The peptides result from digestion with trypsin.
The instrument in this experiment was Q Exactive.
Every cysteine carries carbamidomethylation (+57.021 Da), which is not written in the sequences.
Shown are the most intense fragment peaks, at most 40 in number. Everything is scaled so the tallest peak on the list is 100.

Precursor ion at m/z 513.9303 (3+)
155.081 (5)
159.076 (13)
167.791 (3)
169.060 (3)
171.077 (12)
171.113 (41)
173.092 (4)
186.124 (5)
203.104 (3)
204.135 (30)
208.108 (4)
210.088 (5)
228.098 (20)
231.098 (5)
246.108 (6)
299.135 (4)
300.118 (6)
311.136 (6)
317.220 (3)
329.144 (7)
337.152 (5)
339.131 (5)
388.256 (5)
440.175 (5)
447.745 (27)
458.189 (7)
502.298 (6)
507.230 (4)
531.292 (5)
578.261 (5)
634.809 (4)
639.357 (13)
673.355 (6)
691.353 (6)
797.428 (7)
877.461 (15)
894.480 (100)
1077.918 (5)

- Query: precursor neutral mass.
  First m/z − 1.00728, then × 3: 1538.769 Da.

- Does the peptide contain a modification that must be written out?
  The answer is no.

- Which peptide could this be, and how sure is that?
  VATGSTEPGTHNALGK - near certain

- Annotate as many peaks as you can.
  894.480 = y9, 171.113 = b2, 204.135 = y2, 447.745 = y9++, 228.098 = internal TGS-H2O, 877.461 = y9-NH3, 159.076 = internal TG, 639.357 = y6, 797.428 = y8, 246.108 = internal TGS, 502.298 = y5, 231.098 = internal TE, 388.256 = y4, 155.081 = internal PG, 186.124 = y2-H2O, 634.809 = y13++, 173.092 = internal AT, 507.230 = internal PGTHN, 317.220 = y3, 203.104 = internal TE-CO

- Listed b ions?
  b2.

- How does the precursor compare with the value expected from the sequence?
  Using the theoretical m/z of 513.9302, one obtains an error of +0.1 ppm.